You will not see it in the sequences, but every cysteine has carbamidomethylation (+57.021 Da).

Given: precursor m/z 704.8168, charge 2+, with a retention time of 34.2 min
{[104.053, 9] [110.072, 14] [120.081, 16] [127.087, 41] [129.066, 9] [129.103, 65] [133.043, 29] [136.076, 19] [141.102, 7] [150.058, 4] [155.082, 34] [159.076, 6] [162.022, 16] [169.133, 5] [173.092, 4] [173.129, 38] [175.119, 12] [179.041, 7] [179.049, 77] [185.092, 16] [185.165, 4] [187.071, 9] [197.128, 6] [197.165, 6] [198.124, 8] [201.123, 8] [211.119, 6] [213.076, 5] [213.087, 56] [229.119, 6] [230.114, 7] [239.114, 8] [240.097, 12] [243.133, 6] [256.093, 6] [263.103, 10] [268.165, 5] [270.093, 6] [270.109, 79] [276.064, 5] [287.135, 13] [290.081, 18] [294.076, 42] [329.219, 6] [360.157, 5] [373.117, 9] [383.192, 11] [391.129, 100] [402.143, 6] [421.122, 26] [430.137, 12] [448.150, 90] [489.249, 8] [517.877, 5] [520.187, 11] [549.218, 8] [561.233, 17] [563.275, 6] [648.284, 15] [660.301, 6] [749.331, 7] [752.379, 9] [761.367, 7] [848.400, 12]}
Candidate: SLKCEMVLGPDC (99%)
Mods: only the fixed ones
Mass error: -0.4 ppm
Share of listed intensity explained: 55%
Cleavages seen: 9 of 11
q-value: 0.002
Neutral mass: 1407.619 Da
Interpreted peaks: imm. M 104.053, imm. C(cam) 133.043, a2 173.129, y1 179.049, b2 201.123, LGP internal 268.165, GPD internal 270.109, y2-H2O 276.064, y2 294.076, b3 329.219, EMV internal 360.157, y3-H2O 373.117, LGPD internal 383.192, y3 391.129, CEM internal 421.122, y4-H2O 430.137, y4 448.150, b4 489.249, CEMV internal 520.187, KCEM internal 549.218, y5 561.233, y6 660.301, b6 749.331, b7 848.400

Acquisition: Organism(s): Macrostomum lignano. Sample conditions: strain: DV1. The peptides result from digestion with trypsin. Peptides were fragmented with HCD and the spectra were recorded on Q Exactive.